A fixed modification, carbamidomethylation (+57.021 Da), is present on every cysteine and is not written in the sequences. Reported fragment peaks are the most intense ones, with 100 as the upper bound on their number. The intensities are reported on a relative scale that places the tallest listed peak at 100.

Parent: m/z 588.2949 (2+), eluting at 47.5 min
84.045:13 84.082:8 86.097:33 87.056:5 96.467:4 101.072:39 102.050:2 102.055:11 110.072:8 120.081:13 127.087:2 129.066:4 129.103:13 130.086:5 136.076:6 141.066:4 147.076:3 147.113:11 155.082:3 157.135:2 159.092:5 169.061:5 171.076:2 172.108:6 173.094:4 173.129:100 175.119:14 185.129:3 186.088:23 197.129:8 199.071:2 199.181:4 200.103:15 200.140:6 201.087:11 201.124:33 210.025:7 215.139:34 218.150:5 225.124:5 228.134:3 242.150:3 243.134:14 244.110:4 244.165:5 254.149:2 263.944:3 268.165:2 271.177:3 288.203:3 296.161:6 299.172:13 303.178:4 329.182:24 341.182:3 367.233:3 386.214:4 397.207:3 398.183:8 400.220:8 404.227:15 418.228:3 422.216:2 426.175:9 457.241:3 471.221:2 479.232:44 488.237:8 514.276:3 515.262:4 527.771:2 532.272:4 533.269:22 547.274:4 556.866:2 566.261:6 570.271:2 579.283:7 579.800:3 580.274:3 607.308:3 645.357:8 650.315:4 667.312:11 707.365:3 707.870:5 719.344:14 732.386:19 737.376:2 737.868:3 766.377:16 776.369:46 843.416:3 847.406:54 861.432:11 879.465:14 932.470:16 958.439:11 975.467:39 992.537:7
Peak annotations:
175.12	y1
303.18	y2
404.23	y3
533.27	y4
719.34	y5
776.37	y6
847.41	y7
975.47	y8
488.24	y8²⁺
201.12	b2
329.18	b3
400.22	b4
457.24	b5
386.21	y3-H2O
515.26	y4-H2O
958.44	y8-NH3
479.23	y8-H2O²⁺
173.13	a2
129.07	int AG
172.11	int QA-CO
200.10	int QA
242.15	int IQ
244.11	int GW
84.05	imm(E-H2O)
86.10	imm(L/I)
101.07	imm(Q)
102.06	imm(E)
159.09	imm(W)
Proposed peptides:
- SIQAGWETQR, confident
Mods: none | Calculated mass: 1174.5731 Da | Matched intensity: 56% | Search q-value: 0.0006 | From protein: Dynamin-like GTPase OPA1, mitochondrial (WBGene00093685, A0A2A6CWW0) | Location: 688-697 | Species: Pristionchus pacificus | Residues whose order the peaks leave open: S1-I2

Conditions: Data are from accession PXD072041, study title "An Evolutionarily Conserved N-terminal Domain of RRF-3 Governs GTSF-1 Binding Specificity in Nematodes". Species in the dataset: Caenorhabditis briggsae and Pristionchus pacificus. Sample conditions: material: whole animals (gravid adults); genotype: wild type; treatment: IgG control (rabbit IgG); time: adult; extract: immunoprecipitation. enzyme=trypsin. Fragmentation by HCD; spectra measured on Q Exactive Plus.